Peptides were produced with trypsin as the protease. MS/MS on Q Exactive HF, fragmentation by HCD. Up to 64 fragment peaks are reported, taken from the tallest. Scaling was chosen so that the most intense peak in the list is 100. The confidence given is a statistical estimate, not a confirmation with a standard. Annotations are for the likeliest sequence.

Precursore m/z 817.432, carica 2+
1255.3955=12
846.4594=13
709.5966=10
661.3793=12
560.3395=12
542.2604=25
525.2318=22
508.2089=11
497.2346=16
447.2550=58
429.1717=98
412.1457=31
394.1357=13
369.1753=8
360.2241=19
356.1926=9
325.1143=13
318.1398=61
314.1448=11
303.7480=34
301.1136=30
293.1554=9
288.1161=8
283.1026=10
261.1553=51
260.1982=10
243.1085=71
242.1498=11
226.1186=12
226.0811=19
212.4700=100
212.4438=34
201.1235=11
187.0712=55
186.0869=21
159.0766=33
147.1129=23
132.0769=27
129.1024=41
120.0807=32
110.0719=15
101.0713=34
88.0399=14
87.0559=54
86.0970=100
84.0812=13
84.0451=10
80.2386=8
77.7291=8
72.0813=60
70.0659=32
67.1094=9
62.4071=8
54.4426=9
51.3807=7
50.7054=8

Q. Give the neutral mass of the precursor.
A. 1632.849 Da, which is the difference m/z − 1.00728 multiplied by 2.

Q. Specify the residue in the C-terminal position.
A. Lysine, written K.

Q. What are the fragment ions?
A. imm(V) = 72.08, imm(Q-NH3) = 84.05, imm(K-NH3) = 84.08, imm(L/I) = 86.10, imm(N) = 87.06, a1+ = 88.04, imm(Q) = 101.07, imm(F) = 120.08, y1-H2O+ = 129.10, y1+ = 147.11, a2+ = 159.08, AN internal = 186.09, b2+ = 187.07, LS internal = 201.12, QI internal = 242.15, NQ internal = 243.11, y2+ = 261.16, b3-H2O+ = 283.10, b3+ = 301.11, ANQ internal = 314.14, NQI internal = 356.19, y3+ = 360.22, b4-NH3+ = 412.15, b4+ = 429.17, y4+ = 447.26, b5-NH3+ = 525.23, b5+ = 542.26, y5+ = 560.34, y8+ = 846.46

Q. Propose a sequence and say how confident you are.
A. DANQIFVGQTLSVNK
Estimated confidence: 99%

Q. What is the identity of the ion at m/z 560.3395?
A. m/z 560.3395 is due to y5+, that is, the last 5 residues (LSVNK), charge 1+.

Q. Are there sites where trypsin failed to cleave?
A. Zero.

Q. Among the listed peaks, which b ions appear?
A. b2, b3, b4 and b5.

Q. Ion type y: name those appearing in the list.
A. y1, y2, y3, y4, y5 and y8.